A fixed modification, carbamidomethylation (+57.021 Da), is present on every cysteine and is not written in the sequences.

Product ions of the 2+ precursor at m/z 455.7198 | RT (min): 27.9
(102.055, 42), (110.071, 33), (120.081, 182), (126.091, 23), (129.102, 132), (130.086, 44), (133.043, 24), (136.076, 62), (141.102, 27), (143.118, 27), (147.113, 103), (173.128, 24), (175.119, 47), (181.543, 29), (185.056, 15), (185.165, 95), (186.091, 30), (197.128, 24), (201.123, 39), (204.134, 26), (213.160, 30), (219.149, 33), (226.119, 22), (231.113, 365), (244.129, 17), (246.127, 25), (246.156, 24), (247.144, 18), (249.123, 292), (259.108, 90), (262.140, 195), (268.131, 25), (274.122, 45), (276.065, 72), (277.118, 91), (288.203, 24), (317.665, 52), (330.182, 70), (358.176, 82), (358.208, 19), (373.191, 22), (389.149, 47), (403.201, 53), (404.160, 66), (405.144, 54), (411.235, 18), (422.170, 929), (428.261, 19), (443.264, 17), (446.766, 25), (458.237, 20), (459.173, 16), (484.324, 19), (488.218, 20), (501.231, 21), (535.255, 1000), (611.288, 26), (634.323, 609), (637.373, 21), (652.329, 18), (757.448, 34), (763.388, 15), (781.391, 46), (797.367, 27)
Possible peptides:
1. EFVICDK	firm
Modified residues: only the fixed ones
Molecular formula: C40H63N9O13S
Monoisotopic mass: 909.4266 Da
Matched intensity: 78%
Cleavages seen: 6 of 6
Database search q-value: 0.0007
From protein: SWI/SNF-related matrix-associated actin-dependent regulator of chromatin subfamily D member 1 (SMARCD1, Q96GM5)
Observed mass: 909.425 Da
Order not fixed by the main ion series: none
Peak assignments:
a1+: 102.055
Imm-F: 120.081
y1-H2O+: 129.102
y1-NH3+: 130.086
Imm-C(cam): 133.043
y1+: 147.113
internal-VI-CO: 185.165
internal-VI: 213.160
internal-FV-CO: 219.149
y2-H2O+: 244.129
internal-IC-CO: 246.127
internal-FV: 247.144
a2+: 249.123
b2-H2O+: 259.108
y2+: 262.140
y4++: 268.131
internal-IC: 274.122
internal-CD: 276.065
b2+: 277.118
y5++: 317.665
b3-H2O+: 358.176
internal-VIC: 373.191
internal-ICD: 389.149
y3-H2O+: 404.160
y3-NH3+: 405.144
y3+: 422.170
internal-VICD: 488.218
y4+: 535.255
y5+: 634.323
y6-H2O+: 763.388
y6+: 781.391

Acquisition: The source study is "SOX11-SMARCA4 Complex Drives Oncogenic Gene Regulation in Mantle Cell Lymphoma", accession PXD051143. Species of origin: Homo sapiens. Sample conditions: strain: JVM2; material: nuclear protein extract; genotype: BioID2-SOX11 fusion; treatment: doxycycline 0.1 ug/mL and biotin 50 uM; time: 24 h; extract: streptavidin pull-down of biotinylated proteins. Cleavage enzyme: trypsin. MS/MS on Orbitrap Fusion Lumos, fragmentation by HCD.